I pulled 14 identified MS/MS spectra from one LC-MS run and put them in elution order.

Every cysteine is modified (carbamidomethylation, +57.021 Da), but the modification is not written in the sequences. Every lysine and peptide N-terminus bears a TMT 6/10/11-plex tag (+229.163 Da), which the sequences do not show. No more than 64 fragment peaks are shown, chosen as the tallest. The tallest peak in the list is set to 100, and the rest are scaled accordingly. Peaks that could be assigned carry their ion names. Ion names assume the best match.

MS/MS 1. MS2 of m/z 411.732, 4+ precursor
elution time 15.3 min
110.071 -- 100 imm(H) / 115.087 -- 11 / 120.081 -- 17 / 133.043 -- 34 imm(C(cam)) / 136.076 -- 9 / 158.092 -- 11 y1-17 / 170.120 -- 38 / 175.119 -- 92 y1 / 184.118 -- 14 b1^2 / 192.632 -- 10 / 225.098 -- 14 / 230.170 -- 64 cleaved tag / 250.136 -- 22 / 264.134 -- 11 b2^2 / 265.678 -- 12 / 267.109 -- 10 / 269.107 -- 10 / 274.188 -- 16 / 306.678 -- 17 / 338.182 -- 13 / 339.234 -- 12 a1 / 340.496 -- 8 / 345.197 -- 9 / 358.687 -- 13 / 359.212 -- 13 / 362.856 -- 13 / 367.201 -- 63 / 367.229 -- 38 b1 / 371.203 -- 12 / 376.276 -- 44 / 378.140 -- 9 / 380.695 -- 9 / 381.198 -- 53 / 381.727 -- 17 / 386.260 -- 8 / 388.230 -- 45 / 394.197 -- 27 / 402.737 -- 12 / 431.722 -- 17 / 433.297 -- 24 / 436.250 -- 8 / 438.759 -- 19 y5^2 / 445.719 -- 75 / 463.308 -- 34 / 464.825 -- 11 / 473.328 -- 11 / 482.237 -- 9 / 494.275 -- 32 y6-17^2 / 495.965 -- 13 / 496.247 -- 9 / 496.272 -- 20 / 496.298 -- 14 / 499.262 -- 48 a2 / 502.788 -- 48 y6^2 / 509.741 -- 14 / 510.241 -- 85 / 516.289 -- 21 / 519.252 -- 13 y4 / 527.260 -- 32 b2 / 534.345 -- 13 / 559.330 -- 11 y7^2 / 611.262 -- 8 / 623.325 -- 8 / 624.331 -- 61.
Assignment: HCIQKSQER
ID confidence: 99%
Alternative assignments: none
Explained intensity: 37%; Protein's organism: Mus musculus; Precursor neutral mass: 1642.899 Da

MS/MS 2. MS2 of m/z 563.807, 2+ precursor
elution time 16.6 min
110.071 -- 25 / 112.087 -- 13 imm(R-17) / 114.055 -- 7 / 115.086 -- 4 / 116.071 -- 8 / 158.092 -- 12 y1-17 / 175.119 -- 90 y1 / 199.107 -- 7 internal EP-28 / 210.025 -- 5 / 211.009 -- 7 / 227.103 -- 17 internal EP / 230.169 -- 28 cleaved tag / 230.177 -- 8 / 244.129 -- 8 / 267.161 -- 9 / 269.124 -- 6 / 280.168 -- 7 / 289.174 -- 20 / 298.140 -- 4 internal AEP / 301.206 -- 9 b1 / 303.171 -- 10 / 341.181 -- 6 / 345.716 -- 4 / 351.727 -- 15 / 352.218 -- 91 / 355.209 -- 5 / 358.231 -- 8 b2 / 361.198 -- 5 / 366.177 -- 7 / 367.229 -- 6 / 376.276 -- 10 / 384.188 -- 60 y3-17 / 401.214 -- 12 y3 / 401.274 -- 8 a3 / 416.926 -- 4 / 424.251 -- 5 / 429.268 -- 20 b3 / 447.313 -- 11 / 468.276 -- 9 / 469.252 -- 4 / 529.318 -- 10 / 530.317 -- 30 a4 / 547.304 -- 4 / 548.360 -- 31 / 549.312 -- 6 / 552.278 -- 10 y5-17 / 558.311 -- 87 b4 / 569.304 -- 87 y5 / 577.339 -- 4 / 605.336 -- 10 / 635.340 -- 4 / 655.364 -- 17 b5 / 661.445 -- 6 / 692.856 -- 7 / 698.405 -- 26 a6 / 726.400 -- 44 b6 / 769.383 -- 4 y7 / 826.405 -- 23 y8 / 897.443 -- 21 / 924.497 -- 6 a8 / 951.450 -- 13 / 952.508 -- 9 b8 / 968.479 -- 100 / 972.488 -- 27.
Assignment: AGAEPAPER
ID confidence: 99%
Alternative assignments: none
Explained intensity: 54%; Precursor neutral mass: 1125.599 Da

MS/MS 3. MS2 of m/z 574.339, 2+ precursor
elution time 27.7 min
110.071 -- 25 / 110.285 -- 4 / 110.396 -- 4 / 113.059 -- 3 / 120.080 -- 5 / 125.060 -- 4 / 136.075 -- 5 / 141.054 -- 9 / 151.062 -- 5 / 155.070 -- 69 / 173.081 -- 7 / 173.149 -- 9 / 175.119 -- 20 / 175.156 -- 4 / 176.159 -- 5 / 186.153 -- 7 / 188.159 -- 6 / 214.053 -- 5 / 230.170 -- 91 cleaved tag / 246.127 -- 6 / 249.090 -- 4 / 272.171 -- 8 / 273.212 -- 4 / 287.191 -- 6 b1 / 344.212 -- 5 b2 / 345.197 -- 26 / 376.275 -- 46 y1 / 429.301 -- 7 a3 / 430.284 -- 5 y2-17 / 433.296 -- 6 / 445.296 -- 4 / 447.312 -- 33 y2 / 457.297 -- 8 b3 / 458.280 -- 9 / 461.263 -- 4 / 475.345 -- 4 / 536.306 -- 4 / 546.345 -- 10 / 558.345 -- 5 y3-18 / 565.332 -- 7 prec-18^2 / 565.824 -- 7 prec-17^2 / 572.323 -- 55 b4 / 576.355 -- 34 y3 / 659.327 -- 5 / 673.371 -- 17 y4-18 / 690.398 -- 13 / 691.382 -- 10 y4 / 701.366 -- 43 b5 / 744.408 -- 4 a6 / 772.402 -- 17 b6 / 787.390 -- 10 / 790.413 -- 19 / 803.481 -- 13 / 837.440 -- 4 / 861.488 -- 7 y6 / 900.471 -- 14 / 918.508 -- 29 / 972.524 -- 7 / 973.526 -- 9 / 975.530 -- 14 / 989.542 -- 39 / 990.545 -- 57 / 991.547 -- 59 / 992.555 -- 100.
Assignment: GGLDEAK
ID confidence: 99%
Alternative assignments: none
Explained intensity: 38%; Protein's organism: Mus musculus; Precursor neutral mass: 1146.663 Da

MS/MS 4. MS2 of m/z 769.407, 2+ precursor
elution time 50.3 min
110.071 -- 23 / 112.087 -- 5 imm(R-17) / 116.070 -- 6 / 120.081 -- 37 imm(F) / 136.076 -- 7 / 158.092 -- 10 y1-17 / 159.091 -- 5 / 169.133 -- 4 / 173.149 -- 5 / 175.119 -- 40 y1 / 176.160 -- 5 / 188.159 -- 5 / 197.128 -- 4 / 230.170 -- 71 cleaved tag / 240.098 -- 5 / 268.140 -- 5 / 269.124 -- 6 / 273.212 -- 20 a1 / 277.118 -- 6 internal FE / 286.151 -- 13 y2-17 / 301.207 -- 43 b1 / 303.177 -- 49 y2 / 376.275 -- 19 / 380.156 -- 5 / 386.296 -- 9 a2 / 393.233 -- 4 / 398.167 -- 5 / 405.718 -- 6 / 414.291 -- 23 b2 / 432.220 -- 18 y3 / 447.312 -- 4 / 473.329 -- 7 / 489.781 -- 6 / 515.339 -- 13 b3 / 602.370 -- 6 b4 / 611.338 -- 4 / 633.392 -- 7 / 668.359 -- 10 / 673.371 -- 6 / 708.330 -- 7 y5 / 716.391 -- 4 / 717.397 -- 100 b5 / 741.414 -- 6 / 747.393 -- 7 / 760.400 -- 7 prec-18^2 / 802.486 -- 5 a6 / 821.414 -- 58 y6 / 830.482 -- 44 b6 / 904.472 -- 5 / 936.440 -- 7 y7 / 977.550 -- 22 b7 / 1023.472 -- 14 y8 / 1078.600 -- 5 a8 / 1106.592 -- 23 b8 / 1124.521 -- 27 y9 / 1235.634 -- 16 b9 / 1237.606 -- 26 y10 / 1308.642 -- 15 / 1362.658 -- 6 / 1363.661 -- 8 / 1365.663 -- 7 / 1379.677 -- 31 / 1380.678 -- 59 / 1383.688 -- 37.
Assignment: ALTSDIFEEQR
ID confidence: 99%
Alternative assignments: none
Explained intensity: 68%; Protein's organism: Mus musculus; Precursor neutral mass: 1536.799 Da

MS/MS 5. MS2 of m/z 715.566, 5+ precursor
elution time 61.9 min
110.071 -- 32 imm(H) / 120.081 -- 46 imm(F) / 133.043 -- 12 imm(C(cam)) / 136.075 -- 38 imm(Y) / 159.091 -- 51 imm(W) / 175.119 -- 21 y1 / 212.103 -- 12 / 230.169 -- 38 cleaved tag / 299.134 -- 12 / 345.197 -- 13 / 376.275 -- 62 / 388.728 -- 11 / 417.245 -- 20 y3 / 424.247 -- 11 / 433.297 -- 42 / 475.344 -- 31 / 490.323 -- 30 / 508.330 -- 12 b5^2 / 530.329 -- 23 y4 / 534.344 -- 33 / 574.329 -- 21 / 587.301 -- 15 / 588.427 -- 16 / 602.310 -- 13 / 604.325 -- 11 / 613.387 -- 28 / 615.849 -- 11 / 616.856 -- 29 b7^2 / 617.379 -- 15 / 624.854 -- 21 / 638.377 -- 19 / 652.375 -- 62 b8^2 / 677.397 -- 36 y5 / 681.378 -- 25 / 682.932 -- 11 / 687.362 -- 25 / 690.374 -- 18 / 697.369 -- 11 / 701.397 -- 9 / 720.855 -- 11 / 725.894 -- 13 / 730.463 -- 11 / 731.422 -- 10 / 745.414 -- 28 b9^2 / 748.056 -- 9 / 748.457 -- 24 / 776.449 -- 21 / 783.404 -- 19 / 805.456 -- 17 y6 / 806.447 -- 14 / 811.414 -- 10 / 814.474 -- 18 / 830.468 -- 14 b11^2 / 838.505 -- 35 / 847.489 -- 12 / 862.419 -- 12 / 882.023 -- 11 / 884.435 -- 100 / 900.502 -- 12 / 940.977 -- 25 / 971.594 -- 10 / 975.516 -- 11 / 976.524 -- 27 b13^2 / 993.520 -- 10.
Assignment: SLKVECGAWIGYEHTSFCGQQFILER
ID confidence: 90%
Alternative assignments: none
Explained intensity: 35%; Protein's organism: Mus musculus; Precursor neutral mass: 3572.794 Da

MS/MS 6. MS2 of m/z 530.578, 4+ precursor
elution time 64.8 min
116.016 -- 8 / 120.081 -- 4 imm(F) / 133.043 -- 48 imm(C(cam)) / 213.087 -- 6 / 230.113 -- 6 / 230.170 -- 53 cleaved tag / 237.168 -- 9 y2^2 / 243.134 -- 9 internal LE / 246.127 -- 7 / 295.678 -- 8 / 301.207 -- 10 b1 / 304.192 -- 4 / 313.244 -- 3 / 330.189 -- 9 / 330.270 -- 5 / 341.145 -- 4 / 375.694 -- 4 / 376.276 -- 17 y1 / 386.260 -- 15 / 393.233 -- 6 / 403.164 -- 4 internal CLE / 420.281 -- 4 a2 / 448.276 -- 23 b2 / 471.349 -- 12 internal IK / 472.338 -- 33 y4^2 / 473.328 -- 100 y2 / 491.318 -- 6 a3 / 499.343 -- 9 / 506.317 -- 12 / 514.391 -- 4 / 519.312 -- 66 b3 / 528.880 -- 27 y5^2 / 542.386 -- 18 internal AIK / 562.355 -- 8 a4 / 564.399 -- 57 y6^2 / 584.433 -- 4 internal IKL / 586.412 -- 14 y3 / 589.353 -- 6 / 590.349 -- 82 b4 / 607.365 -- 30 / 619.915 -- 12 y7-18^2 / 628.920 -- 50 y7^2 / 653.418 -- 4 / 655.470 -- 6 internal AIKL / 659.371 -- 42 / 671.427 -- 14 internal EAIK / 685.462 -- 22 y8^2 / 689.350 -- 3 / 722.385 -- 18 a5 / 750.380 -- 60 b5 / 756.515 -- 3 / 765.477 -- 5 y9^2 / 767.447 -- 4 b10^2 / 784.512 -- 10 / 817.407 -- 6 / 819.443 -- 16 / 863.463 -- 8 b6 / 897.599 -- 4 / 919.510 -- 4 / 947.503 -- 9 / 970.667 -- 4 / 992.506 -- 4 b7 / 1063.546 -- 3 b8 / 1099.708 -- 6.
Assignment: AFAACLEAIKLPK
ID confidence: 99%
Alternative assignments: none
Explained intensity: 76%; Protein's organism: Mus musculus; Precursor neutral mass: 2118.283 Da

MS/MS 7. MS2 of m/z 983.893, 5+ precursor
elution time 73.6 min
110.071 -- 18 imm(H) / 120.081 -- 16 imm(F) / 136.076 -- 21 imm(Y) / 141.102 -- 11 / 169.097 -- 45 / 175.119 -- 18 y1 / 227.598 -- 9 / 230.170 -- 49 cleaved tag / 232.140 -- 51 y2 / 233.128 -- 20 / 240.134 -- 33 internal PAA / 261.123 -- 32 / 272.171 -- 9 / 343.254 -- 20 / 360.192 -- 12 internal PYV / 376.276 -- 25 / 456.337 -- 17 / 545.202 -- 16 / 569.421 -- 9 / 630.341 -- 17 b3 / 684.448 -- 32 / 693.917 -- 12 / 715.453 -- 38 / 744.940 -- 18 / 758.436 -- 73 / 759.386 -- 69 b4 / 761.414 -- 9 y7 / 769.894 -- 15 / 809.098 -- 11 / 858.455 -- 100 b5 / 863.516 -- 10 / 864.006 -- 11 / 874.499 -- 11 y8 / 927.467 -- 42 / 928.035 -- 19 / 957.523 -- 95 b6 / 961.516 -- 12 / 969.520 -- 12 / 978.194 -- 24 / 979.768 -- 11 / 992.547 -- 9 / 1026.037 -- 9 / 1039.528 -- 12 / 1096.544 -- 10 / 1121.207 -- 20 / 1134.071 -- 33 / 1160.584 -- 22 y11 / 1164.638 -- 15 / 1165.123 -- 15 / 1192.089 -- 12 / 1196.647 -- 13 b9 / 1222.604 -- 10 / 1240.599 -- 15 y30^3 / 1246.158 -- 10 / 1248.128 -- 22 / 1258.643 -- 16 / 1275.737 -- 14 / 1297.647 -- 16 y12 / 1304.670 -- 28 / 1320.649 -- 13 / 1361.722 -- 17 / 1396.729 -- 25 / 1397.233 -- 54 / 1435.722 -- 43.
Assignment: WVDEVVPAAPYVTTLETLDKHNCDFCVHGNDITLTVDGR
ID confidence: 90%
Alternative assignments: none
Explained intensity: 38%; Protein's organism: Mus musculus; Precursor neutral mass: 4914.429 Da

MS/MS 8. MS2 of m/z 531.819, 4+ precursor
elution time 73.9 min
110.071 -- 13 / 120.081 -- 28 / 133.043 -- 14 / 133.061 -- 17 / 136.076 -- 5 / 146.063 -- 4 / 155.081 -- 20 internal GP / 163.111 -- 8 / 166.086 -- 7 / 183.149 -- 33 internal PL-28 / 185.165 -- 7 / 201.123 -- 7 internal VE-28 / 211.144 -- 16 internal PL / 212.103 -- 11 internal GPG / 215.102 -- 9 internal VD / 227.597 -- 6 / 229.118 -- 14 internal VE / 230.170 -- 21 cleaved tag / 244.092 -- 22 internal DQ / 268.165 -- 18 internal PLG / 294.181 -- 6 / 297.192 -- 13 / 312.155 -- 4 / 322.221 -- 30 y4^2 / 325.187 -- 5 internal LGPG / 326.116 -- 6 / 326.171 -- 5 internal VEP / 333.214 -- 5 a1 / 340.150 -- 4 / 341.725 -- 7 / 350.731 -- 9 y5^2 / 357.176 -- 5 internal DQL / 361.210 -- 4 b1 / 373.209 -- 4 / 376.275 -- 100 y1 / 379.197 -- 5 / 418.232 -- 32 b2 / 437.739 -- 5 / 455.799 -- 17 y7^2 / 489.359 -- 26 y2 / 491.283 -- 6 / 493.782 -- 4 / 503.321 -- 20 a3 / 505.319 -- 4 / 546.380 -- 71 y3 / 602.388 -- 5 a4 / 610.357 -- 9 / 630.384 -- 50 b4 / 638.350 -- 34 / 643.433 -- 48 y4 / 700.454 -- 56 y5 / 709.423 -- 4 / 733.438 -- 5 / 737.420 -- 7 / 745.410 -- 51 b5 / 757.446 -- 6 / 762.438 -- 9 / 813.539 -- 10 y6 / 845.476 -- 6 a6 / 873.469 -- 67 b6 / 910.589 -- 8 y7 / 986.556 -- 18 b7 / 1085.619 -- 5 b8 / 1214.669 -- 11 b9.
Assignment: MGLVDQLVEPLGPGIK
ID confidence: 99%
Alternative assignments: none
Explained intensity: 77%; Protein's organism: Mus musculus; Precursor neutral mass: 2123.247 Da

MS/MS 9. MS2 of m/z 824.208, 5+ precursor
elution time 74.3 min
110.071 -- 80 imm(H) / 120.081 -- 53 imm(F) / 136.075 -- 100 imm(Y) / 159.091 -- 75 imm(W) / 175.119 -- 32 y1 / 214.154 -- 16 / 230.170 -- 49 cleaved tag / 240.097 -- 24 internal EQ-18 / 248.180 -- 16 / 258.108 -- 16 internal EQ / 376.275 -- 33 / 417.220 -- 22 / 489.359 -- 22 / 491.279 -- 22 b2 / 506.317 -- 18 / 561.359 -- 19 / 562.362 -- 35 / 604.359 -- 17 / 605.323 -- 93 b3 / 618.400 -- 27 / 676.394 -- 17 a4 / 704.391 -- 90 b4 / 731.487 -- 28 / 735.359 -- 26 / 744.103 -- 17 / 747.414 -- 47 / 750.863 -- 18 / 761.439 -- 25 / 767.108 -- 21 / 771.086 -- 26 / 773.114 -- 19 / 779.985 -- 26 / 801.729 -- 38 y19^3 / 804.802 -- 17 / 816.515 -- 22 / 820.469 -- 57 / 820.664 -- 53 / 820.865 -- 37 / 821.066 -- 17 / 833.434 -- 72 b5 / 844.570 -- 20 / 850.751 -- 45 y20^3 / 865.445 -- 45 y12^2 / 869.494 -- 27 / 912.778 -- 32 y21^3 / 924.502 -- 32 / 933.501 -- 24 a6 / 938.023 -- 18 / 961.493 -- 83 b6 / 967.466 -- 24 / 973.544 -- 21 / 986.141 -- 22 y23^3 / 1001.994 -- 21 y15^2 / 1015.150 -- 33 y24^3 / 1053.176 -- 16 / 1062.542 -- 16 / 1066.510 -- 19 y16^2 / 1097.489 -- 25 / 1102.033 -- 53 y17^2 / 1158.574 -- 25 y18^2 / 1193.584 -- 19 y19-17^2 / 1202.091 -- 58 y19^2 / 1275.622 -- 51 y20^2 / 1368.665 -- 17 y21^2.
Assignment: NFNVEQISGYWFSIAEASDEREKIEEHGSMR
ID confidence: 99%
Alternative assignments: none
Explained intensity: 60%; Protein's organism: Mus musculus; Precursor neutral mass: 4116.004 Da

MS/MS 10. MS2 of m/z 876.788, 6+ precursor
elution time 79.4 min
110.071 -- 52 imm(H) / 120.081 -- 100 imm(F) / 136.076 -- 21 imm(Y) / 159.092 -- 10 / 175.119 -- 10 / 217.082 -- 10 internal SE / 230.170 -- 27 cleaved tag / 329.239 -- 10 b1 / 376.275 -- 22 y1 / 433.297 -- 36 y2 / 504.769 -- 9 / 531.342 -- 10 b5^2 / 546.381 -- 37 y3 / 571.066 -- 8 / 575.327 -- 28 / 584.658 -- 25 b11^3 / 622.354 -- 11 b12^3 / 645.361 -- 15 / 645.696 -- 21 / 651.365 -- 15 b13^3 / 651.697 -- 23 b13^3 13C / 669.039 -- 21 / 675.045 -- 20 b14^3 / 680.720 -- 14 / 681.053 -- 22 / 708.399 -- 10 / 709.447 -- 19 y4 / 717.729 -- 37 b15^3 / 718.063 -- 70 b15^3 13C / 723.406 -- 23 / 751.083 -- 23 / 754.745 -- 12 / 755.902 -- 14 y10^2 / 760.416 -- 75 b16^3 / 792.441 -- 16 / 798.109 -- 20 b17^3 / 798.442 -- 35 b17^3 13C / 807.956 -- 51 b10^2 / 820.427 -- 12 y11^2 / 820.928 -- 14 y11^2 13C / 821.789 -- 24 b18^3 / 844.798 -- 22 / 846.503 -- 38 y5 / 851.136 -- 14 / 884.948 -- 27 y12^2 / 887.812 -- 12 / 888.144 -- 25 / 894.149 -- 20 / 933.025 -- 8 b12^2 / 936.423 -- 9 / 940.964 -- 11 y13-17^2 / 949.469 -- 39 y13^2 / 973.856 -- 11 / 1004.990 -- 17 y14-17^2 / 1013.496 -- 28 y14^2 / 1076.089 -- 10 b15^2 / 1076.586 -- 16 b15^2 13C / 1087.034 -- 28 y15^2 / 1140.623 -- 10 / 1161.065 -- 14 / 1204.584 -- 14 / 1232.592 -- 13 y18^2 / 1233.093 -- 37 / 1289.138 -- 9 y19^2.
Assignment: VVFEKPFGHDHLSAQQLASELGSFFQEEEMYRVDHYLGK
ID confidence: 99%
Alternative assignments: none
Explained intensity: 71%; Protein's organism: Mus musculus; Precursor neutral mass: 5254.684 Da

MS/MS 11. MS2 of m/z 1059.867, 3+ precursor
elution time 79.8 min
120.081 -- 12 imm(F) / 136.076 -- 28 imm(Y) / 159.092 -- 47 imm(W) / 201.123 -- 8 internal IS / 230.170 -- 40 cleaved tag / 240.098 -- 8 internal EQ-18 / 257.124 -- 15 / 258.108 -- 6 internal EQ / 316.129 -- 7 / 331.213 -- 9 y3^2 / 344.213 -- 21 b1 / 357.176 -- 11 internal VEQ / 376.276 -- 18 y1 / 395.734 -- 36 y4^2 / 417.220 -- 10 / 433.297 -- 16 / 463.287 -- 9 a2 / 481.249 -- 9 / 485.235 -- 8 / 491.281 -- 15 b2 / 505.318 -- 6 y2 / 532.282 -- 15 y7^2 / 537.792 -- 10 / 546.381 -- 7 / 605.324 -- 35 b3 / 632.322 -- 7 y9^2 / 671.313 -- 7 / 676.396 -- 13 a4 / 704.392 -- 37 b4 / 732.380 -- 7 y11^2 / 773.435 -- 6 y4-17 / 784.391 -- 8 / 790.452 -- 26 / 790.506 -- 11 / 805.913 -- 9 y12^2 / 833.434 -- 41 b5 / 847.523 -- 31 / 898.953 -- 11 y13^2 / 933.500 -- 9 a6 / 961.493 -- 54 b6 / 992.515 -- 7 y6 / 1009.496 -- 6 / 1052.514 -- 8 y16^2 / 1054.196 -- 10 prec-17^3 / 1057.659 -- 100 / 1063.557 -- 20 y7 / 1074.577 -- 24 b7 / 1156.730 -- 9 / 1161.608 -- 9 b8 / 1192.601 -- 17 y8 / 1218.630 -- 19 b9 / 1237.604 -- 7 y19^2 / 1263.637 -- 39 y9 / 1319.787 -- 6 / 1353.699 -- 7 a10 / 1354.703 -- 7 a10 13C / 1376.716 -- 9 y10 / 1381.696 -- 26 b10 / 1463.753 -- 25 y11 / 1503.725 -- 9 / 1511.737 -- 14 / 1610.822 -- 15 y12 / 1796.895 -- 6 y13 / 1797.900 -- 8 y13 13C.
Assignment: NFNVEQISGYWFSIAEASDEREK
ID confidence: 99%
Alternative assignments: none
Explained intensity: 72%; Protein's organism: Mus musculus; Precursor neutral mass: 3176.579 Da

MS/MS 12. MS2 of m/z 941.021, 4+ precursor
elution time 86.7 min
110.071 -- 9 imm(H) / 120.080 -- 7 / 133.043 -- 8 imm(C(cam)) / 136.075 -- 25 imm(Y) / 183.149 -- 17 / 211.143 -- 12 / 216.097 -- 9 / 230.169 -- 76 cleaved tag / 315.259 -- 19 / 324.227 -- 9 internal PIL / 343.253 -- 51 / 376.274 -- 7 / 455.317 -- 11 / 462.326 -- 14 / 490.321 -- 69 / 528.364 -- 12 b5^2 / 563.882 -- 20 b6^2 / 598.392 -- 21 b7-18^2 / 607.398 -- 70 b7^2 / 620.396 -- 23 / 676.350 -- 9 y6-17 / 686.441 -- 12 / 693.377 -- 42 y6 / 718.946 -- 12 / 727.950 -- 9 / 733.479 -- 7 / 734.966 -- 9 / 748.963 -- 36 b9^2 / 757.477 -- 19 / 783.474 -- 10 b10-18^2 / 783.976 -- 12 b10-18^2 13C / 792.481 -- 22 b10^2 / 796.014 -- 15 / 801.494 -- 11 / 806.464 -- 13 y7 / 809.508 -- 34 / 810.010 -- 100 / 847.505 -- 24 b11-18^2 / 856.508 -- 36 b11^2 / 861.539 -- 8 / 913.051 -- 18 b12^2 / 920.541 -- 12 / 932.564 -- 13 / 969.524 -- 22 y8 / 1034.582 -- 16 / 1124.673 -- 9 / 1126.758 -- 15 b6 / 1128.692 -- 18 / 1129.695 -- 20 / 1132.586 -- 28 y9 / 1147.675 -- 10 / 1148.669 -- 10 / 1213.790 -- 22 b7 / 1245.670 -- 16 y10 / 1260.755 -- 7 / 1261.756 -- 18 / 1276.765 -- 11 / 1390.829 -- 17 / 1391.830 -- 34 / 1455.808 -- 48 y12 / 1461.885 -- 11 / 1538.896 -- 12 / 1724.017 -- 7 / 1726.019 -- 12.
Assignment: KIEILASPWSQLCSAYPILYYLPGIHNR
ID confidence: 90%
Alternative assignments: none
Explained intensity: 47%; Protein's organism: Mus musculus; Precursor neutral mass: 3760.055 Da

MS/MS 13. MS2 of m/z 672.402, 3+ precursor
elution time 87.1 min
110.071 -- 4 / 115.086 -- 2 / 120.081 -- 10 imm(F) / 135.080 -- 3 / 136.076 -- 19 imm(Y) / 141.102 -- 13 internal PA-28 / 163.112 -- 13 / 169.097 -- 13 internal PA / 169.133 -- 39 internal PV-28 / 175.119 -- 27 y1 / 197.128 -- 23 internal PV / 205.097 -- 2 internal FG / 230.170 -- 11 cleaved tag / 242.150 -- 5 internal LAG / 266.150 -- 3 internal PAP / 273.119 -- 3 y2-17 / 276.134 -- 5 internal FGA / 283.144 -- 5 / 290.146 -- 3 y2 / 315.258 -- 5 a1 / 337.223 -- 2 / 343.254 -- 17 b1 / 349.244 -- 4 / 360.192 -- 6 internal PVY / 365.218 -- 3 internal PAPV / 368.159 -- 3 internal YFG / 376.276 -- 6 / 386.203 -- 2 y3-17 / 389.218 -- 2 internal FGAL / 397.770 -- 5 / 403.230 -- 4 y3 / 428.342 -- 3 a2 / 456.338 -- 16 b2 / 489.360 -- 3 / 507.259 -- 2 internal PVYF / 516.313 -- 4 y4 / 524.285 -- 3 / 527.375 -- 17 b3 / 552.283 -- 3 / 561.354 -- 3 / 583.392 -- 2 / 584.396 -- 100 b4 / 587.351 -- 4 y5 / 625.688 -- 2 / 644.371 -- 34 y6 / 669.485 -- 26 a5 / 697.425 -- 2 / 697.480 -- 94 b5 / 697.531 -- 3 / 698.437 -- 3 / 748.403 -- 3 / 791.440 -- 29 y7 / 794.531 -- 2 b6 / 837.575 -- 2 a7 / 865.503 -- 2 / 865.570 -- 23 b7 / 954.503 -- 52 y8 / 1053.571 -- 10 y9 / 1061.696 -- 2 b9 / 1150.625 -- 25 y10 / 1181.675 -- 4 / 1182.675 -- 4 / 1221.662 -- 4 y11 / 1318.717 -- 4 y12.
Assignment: LLAGIPAPVYFGALIDR
ID confidence: 99%
Alternative assignments: none
Explained intensity: 90%; Protein's organism: Mus musculus; Precursor neutral mass: 2014.184 Da

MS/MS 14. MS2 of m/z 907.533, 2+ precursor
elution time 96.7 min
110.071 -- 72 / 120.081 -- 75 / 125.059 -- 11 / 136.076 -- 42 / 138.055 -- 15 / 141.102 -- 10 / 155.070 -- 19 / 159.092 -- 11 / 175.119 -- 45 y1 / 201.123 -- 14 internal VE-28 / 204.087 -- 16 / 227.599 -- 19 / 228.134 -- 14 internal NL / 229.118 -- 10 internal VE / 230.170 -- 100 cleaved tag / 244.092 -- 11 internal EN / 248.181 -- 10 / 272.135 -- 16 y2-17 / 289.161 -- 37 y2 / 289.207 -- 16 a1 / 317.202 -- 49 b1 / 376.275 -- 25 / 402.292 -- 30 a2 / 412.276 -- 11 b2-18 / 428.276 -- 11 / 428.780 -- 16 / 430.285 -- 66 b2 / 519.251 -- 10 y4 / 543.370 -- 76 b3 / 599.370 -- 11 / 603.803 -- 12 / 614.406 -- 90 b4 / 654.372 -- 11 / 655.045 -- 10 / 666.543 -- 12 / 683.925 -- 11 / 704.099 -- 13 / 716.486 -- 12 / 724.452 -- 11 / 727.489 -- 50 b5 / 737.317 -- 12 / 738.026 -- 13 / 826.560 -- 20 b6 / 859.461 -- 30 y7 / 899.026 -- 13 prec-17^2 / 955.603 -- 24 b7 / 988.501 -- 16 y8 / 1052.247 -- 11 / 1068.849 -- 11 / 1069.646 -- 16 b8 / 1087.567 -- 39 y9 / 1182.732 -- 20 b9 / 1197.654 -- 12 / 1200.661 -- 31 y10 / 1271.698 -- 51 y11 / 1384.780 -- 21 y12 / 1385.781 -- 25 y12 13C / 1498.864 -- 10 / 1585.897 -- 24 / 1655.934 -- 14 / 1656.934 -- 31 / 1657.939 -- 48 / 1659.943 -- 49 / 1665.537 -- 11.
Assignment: SLLAIVENLLTENR
ID confidence: 99%
Alternative assignments: none
Explained intensity: 58%; Protein's organism: Mus musculus; Precursor neutral mass: 1813.051 Da

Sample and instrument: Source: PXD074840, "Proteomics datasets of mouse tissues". Organism(s): Mus musculus. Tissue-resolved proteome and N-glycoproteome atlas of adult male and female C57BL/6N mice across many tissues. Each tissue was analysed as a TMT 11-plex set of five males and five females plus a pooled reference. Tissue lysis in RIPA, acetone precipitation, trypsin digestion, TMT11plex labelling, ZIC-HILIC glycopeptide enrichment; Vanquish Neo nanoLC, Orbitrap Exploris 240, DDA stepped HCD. Sample details: strain: C57BL/6N; sex: male and female mixed in TMT set. Digested with trypsin. Setup: Orbitrap Exploris 240, HCD.